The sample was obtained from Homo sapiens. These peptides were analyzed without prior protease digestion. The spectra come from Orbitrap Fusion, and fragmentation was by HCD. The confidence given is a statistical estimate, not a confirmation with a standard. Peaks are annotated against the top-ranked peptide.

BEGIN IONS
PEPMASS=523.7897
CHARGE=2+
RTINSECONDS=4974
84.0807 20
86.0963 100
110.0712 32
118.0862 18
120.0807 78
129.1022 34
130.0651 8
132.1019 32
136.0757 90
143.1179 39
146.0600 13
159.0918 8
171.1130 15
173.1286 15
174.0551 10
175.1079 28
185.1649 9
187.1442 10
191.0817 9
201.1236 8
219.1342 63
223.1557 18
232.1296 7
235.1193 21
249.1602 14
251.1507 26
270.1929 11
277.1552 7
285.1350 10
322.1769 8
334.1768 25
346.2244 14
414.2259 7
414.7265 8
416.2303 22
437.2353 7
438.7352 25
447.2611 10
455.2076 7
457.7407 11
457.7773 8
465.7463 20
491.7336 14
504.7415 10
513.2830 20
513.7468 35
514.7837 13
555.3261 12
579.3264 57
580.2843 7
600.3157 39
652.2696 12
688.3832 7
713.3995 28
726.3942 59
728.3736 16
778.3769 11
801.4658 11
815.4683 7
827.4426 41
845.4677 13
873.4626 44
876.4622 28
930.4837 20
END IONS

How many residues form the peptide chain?
Number of residues: 9.

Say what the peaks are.
132.1019 → y(1) +L
416.2303 → y(3) +HF
513.2830 → y(4) +P
600.3157 → y(5) +S
713.3995 → y(6) +L
876.4622 → y(7) +Y
438.7352 → y(7)^2
171.1130 → b(2) +GL
334.1768 → b(3) +Y
447.2611 → b(4) +L
143.1179 → a(2)
514.7837 → precursor-H2O^2
173.1286 → int(LS-CO)
201.1236 → int(LS)
235.1193 → int(PH)
249.1602 → int(LY-CO)
277.1552 → int(LY)
285.1350 → int(HF)
86.0963 → imm(L/I)
110.0712 → imm(H)
120.0807 → imm(F)
136.0757 → imm(Y)

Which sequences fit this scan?
GLYLSPHFL - 99%
Looks chimeric with: RLPPDFFGV (2+, m/z 524.29): y(1) 118.0862, y(2) 175.1079, b(2) 270.1929, y(3) 322.1769, b(5) 579.3264, b(6) 726.3942, y(7) 778.3769, b(7) 873.4626, b(8) 930.4837